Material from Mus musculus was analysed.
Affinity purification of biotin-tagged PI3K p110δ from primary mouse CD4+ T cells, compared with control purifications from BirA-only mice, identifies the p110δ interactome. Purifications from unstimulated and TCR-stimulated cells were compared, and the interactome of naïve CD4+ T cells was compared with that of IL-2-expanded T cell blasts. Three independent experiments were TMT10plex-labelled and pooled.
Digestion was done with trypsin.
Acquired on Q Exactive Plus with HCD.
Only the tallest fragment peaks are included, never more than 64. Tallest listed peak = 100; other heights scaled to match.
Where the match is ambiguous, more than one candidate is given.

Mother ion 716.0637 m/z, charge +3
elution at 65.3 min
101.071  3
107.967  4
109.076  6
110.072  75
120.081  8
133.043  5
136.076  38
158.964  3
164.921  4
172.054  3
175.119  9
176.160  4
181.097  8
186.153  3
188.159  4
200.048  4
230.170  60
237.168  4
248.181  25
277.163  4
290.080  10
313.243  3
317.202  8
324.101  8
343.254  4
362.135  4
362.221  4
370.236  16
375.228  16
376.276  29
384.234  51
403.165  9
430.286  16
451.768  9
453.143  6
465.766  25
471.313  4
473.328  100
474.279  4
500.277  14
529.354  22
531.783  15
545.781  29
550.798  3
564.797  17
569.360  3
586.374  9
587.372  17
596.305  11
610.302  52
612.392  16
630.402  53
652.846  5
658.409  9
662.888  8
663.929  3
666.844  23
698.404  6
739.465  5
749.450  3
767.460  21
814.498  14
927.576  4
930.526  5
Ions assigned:
376.276: y1
473.328: y2
237.168: y2²⁺
587.372: y3
658.409: y4
814.498: y6
927.576: y7
317.202: b1
430.286: b2
529.354: b3
630.402: b4
767.460: b5
384.234: b5²⁺
930.526: b6
465.766: b6²⁺
545.781: b7²⁺
610.302: b8²⁺
666.844: b9²⁺
569.360: y3-H2O
698.404: y5-NH3
612.392: b4-H2O
749.450: b5-H2O
375.228: b5-H2O²⁺
739.465: a5
290.080: internal-C(+57.02)E
324.101: internal-YC(+57.02)
403.165: internal-C(+57.02)EL
453.143: internal-YC(+57.02)E
110.072: Imm-H
133.043: Imm-C(cam)
136.076: Imm-Y
230.170: cleaved tag
Candidate sequences:
1) (+229.16)-SLVTHYC(+57.02)ELVGANPK(+229.16): firm, 99%
Theoretical neutral mass: 2145.1658 Da; Backbone bonds with an ion: 13 of 14; Protein: N-terminal kinase-like protein (Scyl1, Q9EQC5); Protein's organism: Mus musculus; Measured neutral mass: 2145.169 Da